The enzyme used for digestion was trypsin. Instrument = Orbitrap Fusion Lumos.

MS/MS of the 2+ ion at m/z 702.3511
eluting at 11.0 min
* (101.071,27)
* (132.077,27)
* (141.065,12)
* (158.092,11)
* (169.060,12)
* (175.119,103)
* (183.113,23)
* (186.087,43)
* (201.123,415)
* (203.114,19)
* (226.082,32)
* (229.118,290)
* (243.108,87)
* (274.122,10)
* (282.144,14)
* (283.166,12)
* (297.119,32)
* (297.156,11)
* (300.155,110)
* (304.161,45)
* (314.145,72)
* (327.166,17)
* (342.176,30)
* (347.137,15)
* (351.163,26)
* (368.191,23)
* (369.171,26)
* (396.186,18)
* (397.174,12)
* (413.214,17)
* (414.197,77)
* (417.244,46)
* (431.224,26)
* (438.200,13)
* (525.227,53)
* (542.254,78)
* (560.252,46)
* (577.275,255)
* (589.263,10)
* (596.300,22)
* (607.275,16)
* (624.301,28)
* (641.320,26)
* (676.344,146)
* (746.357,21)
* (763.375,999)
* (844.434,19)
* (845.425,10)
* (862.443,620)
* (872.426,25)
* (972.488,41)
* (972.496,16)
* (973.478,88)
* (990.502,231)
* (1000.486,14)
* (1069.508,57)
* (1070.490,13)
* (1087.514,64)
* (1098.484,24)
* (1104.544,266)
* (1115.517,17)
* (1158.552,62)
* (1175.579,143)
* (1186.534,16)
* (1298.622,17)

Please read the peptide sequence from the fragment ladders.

The precursor m/z of 702.3511 at charge 2+ translates to a neutral mass of 1402.688 Da.

With water plus a proton (19.018) as the starting point, the y ladder from the C-terminus reads:
y1 175.119: +156.101 = R
y2 304.161: +129.042 = E
y3 417.244: +113.083 = L/I
y4 577.275: +160.031 = C(+57.02)
y5 676.344: +99.069 = V
y6 763.375: +87.031 = S
y7 862.443: +99.068 = V
y8 990.502: +128.059 = Q
y9 1104.544: +114.042 = N
y10 1175.579: +71.035 = A
Final y -> MH+: 228.12 = a gap that fits D + L/I, or E + V (order open)

b series, read from the N-terminus, starting from a proton (1.007):
b2 229.118: +228.111 = a gap that fits D + L/I, or E + V, or M + P (order open)
b3 300.155: +71.037 = A
b4 414.197: +114.042 = N
b5 542.254: +128.057 = Q
b6 641.320: +99.066 = V

Result: <gap 228.111>ANQVSVC[Carbamidomethyl]LER, incomplete where a mass is shown. Each L may be isoleucine.

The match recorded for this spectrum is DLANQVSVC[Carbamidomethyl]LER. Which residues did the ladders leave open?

228.111: DL, 228.111 by calculation
Calculated mass 1402.687 Da; observed 1402.688 Da.

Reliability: 0.99
Explained peaks: 101.071 (Q immonium), 158.092 (y_1-NH3), 175.119 (y_1), 186.087 (internal AN), 201.123 (a_2), 229.118 (b_2), 243.108 (internal NQ), 274.122 (internal C[Carbamidomethyl]L), 282.144 (b_3-H2O), 300.155 (b_3), 304.161 (y_2), 314.145 (internal ANQ), 342.176 (internal NQV), 347.137 (internal SVC[Carbamidomethyl]), 396.186 (b_4-H2O), 397.174 (b_4-NH3), 413.214 (internal ANQV), 414.197 (b_4), 417.244 (y_3), 525.227 (b_5-NH3), 542.254 (b_5), 560.252 (y_4-NH3), 577.275 (y_4), 624.301 (b_6-NH3), 641.320 (b_6), 676.344 (y_5), 763.375 (y_6), 844.434 (y_7-H2O), 862.443 (y_7), 972.496 (y_8-H2O), 973.478 (y_8-NH3), 990.502 (y_8), 1087.514 (y_9-NH3), 1104.544 (y_9), 1158.552 (y_10-NH3), 1175.579 (y_10)